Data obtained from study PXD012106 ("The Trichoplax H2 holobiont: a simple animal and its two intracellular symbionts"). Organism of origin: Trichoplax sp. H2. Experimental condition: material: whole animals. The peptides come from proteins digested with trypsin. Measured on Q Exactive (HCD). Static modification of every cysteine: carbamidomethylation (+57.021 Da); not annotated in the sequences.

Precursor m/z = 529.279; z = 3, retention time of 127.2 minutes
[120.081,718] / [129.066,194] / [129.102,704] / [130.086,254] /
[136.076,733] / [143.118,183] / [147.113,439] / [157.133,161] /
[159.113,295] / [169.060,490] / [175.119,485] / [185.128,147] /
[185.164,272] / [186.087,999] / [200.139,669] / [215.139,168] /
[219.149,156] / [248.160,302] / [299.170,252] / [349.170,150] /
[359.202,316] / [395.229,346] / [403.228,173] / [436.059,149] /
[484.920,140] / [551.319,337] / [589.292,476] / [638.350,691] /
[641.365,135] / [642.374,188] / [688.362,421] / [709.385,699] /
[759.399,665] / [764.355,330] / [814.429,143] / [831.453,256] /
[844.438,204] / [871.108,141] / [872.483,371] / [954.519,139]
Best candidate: ANKTEYGLASGVFTK - confident
Elemental formula: C71H112N18O23 | Monoisotopic mass: 1584.8148 Da | Intensity explained: 53% | Precursor neutral mass: 1584.815 Da
Fragment annotation: 120.081 imm F; 129.102 y1-H2O; 130.086 y1-NH3; 136.076 imm Y; 147.113 y1; 157.133 internal LA-CO; 169.060 b2-NH3; 185.128 internal LA; 186.087 b2; 248.160 y2; 395.229 y3; 403.228 y8-NH3++; 551.319 y5; 638.350 y6; 709.385 y7; 764.355 b7